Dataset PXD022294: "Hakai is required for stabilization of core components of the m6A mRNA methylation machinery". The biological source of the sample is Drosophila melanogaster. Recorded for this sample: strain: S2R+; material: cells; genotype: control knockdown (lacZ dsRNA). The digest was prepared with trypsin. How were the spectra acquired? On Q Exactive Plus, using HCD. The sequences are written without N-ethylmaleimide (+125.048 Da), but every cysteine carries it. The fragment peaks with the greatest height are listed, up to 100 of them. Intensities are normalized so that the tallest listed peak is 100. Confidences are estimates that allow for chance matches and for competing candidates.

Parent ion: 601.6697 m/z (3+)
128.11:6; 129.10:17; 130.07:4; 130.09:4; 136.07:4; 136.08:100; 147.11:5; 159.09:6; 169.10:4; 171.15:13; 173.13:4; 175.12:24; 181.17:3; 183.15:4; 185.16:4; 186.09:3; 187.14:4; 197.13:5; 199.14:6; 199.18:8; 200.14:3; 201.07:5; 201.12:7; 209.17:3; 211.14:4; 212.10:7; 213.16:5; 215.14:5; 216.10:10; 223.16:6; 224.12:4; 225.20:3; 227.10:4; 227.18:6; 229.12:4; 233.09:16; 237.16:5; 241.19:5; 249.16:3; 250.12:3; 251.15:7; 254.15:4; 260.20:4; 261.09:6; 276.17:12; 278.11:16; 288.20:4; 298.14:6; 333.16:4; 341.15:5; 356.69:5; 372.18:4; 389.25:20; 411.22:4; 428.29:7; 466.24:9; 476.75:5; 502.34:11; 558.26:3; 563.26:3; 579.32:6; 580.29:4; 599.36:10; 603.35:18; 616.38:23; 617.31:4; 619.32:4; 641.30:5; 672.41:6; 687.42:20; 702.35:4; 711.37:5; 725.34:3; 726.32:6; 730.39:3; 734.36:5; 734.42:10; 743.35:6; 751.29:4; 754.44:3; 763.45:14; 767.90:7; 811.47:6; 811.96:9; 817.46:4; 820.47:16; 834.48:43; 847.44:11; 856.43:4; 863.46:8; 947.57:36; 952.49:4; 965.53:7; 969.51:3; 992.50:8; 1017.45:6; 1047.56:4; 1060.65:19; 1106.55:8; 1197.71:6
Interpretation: YNTNLHILFANLLTR
Chance of being right: 99%
Not ruled out: none
Elemental formula: C83H131N23O22 | Precursor error: +1.9 ppm | Matched intensity: 59% | Bonds covered: 12 of 14 | Source protein: Integrator complex subunit 1 (IntS1, Q9W1C5) | Position in protein: 175-189 | Protein's organism: Drosophila melanogaster | Neutral mass: 1801.987 Da | Stretches of unproven order: T3-L5
Labelled peaks: 136.08: imm(Y); 175.12: y1; 186.09: internal AN; 187.14: internal LT-CO; 197.13: internal LT-H2O; 199.18: internal IL-CO; 215.14: internal LT; 216.10: internal NT; 223.16: internal LH-CO; 227.18: internal IL; 250.12: a2; 251.15: internal LH; 261.09: b2-NH3; 276.17: y2; 278.11: b2; 333.16: internal FAN; 372.18: b6²⁺; 389.25: y3; 466.24: internal TNLH; 476.75: b8-NH3²⁺; 502.34: y4; 599.36: y10²⁺; 616.38: y5; 687.42: y6; 725.34: b6-H2O; 726.32: b6-NH3; 743.35: b6; 754.44: y13-H2O²⁺; 763.45: y13²⁺; 811.47: y14-H2O²⁺; 811.96: y14-NH3²⁺; 817.46: y7-NH3; 820.47: y14²⁺; 834.48: y7; 856.43: b7; 947.57: y8; 952.49: b8-NH3; 969.51: b8; 1060.65: y9; 1197.71: y10